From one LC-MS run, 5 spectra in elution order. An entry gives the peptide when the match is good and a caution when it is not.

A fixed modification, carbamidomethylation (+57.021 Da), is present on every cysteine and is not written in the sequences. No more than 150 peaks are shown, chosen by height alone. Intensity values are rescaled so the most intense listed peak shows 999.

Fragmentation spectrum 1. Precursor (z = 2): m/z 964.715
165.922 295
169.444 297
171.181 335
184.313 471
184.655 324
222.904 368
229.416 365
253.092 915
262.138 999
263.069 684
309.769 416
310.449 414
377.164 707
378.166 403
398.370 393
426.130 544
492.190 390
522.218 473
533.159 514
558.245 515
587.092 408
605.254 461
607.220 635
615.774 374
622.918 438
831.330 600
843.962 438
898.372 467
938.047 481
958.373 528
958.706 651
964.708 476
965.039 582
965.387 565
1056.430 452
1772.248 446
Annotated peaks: none made
Top hit: unassigned
Precursor neutral mass: 1927.415 Da

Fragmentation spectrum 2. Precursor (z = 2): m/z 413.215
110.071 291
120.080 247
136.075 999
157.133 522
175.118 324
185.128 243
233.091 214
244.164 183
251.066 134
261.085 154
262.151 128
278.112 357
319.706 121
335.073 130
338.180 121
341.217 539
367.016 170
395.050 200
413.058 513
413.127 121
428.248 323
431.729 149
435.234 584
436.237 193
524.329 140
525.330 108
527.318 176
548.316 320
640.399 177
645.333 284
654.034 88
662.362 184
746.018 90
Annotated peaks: none made
Top hit: no confident match
Precursor neutral mass: 824.415 Da

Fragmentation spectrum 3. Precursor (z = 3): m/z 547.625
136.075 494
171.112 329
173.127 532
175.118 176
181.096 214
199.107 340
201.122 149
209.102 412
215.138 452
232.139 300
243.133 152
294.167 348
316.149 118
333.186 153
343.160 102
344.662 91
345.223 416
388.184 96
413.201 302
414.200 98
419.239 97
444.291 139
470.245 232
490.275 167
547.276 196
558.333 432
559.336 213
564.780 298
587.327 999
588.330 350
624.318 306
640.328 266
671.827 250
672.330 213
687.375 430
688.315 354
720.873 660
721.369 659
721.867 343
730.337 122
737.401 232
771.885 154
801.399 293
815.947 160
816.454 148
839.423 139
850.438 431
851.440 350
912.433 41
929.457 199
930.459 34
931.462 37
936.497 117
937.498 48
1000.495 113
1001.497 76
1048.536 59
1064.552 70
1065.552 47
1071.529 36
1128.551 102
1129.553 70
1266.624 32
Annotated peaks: none made
Top hit: no peptide assigned
Precursor neutral mass: 1639.853 Da

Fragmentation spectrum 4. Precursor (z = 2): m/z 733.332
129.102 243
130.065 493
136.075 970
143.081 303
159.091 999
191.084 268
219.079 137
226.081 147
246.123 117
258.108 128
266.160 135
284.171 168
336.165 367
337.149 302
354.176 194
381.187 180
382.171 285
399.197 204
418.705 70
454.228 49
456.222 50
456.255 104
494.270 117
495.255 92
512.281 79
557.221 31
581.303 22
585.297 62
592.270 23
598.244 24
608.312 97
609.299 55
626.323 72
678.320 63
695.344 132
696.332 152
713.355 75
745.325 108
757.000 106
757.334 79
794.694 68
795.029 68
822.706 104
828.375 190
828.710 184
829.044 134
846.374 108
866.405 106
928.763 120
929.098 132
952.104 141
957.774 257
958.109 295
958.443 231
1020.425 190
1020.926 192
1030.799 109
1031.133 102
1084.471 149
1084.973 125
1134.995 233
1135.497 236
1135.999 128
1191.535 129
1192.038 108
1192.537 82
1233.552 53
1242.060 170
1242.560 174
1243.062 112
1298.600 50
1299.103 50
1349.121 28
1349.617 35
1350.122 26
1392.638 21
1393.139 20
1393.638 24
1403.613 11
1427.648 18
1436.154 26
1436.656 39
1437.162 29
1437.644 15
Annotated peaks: none made
Top hit: no peptide assigned
Precursor neutral mass: 1464.649 Da

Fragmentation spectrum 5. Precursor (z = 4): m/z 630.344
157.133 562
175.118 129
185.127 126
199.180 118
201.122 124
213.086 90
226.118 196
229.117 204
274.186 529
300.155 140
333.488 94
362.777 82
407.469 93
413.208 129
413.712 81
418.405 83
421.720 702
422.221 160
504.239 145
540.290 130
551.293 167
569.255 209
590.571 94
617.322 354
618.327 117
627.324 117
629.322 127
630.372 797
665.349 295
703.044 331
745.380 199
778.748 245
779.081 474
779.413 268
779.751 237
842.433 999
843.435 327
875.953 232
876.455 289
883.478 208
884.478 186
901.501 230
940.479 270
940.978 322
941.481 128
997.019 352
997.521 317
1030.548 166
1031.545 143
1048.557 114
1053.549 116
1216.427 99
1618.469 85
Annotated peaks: 175.12 (y1+), 875.95 (y16++), 940.48 (y17++), 627.32 (y17+++), 997.02 (y18++), 1053.55 (y19++), 778.75 (y21+++), 185.13 (b2+), 300.16 (b3+), 157.13 (a2+), 779.08 (y21+++ iso1), 779.41 (y21+++ iso2), 779.75 (y21+++ iso3), 876.46 (y16++ iso1), 940.98 (y17++ iso1), 941.48 (y17++ iso2), 997.52 (y18++ iso1)
Top hit: AIDLLLEASDRWPHAGAFGPLIR
Reliability: 90%
Chemical formula: C116H180N32O31 | Precursor neutral mass: 2517.347 Da | Stretches of unproven order: A1-I2, A8-I22
Likely co-fragmented peptide: LAAHFFLTFPQLDDVR, charge 3, m/z 630.67; its peaks: 274.19 (y2+), 504.24 (y4+), 540.29 (b5+), 617.32 (y5+), 745.38 (y6+), 842.43 (y7+), 1048.56 (b9+)

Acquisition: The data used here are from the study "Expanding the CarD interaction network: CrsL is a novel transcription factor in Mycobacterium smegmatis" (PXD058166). Organism: Mycolicibacterium smegmatis. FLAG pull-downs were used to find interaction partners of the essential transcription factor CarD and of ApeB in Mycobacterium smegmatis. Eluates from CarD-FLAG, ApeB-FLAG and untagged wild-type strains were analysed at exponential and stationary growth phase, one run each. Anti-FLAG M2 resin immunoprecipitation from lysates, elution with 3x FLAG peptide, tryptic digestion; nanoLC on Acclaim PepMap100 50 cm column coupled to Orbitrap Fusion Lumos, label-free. Sample details: material: cells; genotype: ApeB-FLAG; treatment: anhydrotetracycline induction; dose: 10 ng/mL anhydrotetracycline; time: stationary phase (24 h); medium: Middlebrook 7H9 with 0.2% glycerol and 0.05% Tween 80; extract: anti-FLAG immunoprecipitation eluate. The sample was digested using trypsin. Acquisition details: instrument Orbitrap Fusion Lumos, fragmentation HCD.